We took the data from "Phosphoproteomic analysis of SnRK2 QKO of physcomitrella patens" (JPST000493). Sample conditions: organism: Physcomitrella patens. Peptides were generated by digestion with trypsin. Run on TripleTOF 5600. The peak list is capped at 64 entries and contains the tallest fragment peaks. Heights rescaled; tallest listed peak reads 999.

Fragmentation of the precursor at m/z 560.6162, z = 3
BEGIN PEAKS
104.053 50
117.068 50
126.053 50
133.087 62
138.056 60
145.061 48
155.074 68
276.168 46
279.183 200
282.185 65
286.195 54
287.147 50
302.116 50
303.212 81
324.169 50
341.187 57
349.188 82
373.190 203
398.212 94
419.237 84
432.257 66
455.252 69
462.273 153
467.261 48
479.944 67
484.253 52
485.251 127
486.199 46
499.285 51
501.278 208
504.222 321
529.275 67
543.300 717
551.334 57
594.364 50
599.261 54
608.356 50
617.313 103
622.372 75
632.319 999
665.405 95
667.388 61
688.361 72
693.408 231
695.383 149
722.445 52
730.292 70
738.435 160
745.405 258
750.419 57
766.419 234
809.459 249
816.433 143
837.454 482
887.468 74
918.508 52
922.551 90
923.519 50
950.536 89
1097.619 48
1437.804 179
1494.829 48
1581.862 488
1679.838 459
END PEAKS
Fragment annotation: 632.32: y5-98, 837.45: b9, 1679.84: precursor, 745.41: y6-98, 809.46: a9, 766.42: b8, 501.28: y4-98, 1437.80: y13-98, 695.38: b7, 816.43: y7-98, 485.25: b5, 398.21: int(GPSR), 922.55: a10, 950.54: b10, 419.24: b9^2, 303.21: y2, 887.47: y8-98, 730.29: y5, 432.26: y3, 667.39: a7, 599.26: y4, 104.05: immonium M, 117.07: a2, 1097.62: y10-98, 145.06: b2, 467.26: b10-17^2, 1494.83: y14-98
Hits: {"SGPSRPLAAIMS[Phospho]ERK": "99%"}
Modifications: phosphorylation on S12; Elemental formula: C67H119N22O24PS; Mass error: +2.5 ppm; Intensity explained: 52%; Cleavages seen: 9 of 14